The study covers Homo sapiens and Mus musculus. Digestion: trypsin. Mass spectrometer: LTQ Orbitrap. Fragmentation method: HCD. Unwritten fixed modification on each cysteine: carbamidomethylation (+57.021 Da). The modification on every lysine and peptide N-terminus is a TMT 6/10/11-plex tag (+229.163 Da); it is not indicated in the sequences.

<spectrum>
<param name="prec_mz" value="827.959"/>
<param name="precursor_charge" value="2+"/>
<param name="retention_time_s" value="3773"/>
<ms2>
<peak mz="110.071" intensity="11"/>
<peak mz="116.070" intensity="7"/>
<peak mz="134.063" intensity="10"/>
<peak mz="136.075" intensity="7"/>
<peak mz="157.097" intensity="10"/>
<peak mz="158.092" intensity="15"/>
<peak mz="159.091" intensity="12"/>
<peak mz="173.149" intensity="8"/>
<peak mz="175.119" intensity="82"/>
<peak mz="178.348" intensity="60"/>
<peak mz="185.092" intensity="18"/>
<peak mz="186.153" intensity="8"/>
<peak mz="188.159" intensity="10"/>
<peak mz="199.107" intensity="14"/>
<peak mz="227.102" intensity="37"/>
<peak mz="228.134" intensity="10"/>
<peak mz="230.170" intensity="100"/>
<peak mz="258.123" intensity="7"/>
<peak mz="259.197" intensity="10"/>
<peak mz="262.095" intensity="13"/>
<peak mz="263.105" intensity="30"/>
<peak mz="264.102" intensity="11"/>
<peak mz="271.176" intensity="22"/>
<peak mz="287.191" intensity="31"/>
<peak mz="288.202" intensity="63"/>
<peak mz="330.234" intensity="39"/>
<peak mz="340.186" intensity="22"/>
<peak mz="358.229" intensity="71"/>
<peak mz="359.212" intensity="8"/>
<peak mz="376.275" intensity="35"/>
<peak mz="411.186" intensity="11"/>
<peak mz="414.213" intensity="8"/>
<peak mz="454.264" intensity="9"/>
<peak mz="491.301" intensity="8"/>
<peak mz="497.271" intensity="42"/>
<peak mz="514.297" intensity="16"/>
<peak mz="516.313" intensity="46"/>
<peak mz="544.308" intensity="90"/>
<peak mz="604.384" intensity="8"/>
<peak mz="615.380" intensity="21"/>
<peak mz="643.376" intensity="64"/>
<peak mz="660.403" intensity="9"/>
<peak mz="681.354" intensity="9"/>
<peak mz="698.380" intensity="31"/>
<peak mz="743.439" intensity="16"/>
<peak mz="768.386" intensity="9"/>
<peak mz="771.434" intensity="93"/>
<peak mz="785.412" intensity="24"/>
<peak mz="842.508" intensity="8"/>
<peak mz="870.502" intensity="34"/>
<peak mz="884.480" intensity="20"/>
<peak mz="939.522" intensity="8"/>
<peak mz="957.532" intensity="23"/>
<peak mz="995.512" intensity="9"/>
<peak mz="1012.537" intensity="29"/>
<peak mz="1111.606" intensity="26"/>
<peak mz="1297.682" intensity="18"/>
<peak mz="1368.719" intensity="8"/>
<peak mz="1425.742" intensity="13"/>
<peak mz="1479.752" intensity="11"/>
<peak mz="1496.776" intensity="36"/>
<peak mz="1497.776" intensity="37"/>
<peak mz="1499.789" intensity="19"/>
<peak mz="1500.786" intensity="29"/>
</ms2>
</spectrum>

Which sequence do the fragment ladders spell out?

The precursor m/z of 827.959 at charge 2+ translates to a neutral mass of 1653.903 Da.

y series (read from the C-terminus; start 19.018, water plus a proton):
y1 175.119: +156.101 = R
y2 288.202: +113.083 = L/I
y4 514.297: +226.095 = a gap (could be E + P, in either order)
y6 698.380: +184.083 = a gap (could be P + S, in either order)
y7 785.412: +87.032 = S
y8 884.480: +99.068 = V
y9 1012.537: +128.057 = Q
y10 1111.606: +99.069 = V
y11 1297.682: +186.076 = W
y12 1368.719: +71.037 = A
Mass difference, last y ion to MH+: 286.19 = G with the terminal +229.16

b ladder as read from the N-terminus, with a proton (1.007) as the base:
b1 287.191: +286.184 = G with the terminal +229.16
b2 358.229: +71.038 = A
b3 544.308: +186.079 = W
b4 643.376: +99.068 = V
b5 771.434: +128.058 = Q
b6 870.502: +99.068 = V
b7 957.532: +87.030 = S

That gives GAWVQVS[184.083 Da][226.095 Da]LR; these steps do not settle the rest. Read L as L or I.

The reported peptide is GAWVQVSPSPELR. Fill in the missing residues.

PS weighs 184.085, for the gap of 184.083.
PE weighs 226.095, for the gap of 226.095.
The peptide's calculated mass is 1653.904 Da.

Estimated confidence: 99%
Fragment assignments: int. SP-CO = 157.097; y_1-NH3 = 158.092; immonium W = 159.091; y_1 = 175.119; int. SP = 185.092; int. PE-CO = 199.107; int. PE = 227.102; int. VQ = 228.134; intact tag = 230.170; int. AW = 258.123; a_1 = 259.197; y_2-NH3 = 271.176; b_1 = 287.191; y_2 = 288.202; a_2 = 330.234; int. PEL = 340.186; b_2 = 358.229; int. PSPE = 411.186; int. WVQ = 414.213; y_4-NH3 = 497.271; y_4 = 514.297; a_3 = 516.313; b_3 = 544.308; a_4 = 615.380; b_4 = 643.376; y_6-NH3 = 681.354; y_6 = 698.380; a_5 = 743.439; y_7-NH3 = 768.386; b_5 = 771.434; y_7 = 785.412; a_6 = 842.508; b_6 = 870.502; y_8 = 884.480; b_7-H2O = 939.522; b_7 = 957.532; y_9-NH3 = 995.512; y_9 = 1012.537; y_10 = 1111.606; y_11 = 1297.682; y_12 = 1368.719